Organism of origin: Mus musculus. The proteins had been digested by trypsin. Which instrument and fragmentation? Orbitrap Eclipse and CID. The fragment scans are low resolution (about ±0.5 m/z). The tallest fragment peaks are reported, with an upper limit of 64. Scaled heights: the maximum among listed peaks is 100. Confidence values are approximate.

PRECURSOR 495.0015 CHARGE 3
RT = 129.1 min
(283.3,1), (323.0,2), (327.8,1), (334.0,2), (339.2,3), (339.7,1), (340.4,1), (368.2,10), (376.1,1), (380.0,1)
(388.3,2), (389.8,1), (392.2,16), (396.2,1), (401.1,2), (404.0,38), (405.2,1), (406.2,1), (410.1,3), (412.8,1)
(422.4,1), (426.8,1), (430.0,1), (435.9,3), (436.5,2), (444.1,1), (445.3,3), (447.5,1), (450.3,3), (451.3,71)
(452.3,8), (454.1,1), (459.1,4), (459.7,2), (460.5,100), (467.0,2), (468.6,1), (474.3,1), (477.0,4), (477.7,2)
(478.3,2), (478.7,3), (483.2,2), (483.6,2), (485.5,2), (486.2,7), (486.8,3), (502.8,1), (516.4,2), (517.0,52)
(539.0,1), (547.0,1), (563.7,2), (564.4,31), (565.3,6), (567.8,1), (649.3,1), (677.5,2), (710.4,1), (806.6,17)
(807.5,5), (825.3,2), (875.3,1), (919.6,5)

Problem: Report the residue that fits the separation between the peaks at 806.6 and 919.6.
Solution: Gap: 113.0 | Match: leucine or isoleucine (L/I) | Residue mass: 113.1

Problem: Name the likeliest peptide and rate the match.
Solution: {"[+304.2071]-FVLAALLK[+304.2071]": "confident, 98%"}

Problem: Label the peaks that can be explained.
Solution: y3^2 = 339.2, b4^2 = 368.2, b5^2 = 404.0, y1 = 451.3, b6^2 = 460.5, y7^2 = 516.4, b7^2 = 517.0, y2 = 564.4, y2 M+1 = 565.3, b5 = 806.6, b5 M+1 = 807.5, b6 = 919.6

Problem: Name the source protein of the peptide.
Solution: HECT-type E3 ubiquitin transferase (Herc1, E9PZP8), residues 1266 to 1273.

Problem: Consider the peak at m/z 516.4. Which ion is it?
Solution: That's y7^2 at m/z 516.4, in other words the last 7 residues (VLAALLK), charge 2+.

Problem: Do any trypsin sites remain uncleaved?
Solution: Missed sites: 0.

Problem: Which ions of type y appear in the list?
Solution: y1, y2, y3 and y7.